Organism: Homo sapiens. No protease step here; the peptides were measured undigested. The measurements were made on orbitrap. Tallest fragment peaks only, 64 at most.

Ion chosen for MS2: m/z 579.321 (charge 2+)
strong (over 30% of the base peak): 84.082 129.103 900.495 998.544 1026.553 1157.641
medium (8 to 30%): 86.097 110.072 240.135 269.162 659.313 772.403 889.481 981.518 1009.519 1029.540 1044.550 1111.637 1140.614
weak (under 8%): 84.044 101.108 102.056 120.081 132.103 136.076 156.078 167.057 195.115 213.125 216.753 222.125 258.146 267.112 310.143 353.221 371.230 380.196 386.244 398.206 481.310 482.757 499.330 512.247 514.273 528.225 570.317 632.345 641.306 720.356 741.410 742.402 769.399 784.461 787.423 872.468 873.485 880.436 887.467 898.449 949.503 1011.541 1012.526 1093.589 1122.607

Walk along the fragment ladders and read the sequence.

The precursor ion (m/z 579.321, charge 2+) has a neutral mass of 1156.627 Da.

y ladder from the C-terminus, baseline water + proton = 19.018:
y1 132.103: +113.085 = L/I
y2 269.162: +137.059 = H
y3 398.206: +129.044 = E
y4 512.247: +114.041 = N
y5 659.313: +147.066 = F
y6 772.403: +113.090 = L/I
y7 900.495: +128.092 = K
y8 1029.540: +129.045 = E
Mass difference, last y ion to MH+: 128.09 = K

From the N-terminus, the b series, with one proton (1.007) as its origin:
b2 258.146: +257.139 = a gap that could be E + K, or R + T
b3 386.244: +128.098 = K
b4 499.330: +113.086 = L/I
b? 889.481: +390.151 = a gap, not read here
b? 1026.553: +137.072 = H
Remainder from the last b ion to MH+ minus water: 113.07 = L/I

Matched to KEKLFNEHI, 1156.624 Da calc. Caveat: nothing in these steps tells L from I.

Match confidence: almost certain
Identified fragments: 84.044 (immonium E-H2O), 84.082 (immonium K-NH3), 86.097 (immonium L/I), 101.108 (a1), 102.056 (immonium E), 110.072 (immonium H), 120.081 (immonium F), 132.103 (y1), 240.135 (b2-H2O), 258.146 (b2), 269.162 (y2), 353.221 (EKL-H2O internal), 371.230 (EKL internal), 380.196 (y3-H2O), 386.244 (b3), 398.206 (y3), 481.310 (b4-H2O), 499.330 (b4), 512.247 (y4), 528.225 (FNEH internal), 570.317 (prec-H2O++), 641.306 (y5-H2O), 659.313 (y5), 772.403 (y6), 872.468 (b7-NH3), 889.481 (b7), 900.495 (y7), 998.544 (a8), 1009.519 (b8-NH3), 1011.541 (y8-H2O), 1012.526 (y8-NH3), 1026.553 (b8), 1029.540 (y8), 1157.641 (prec)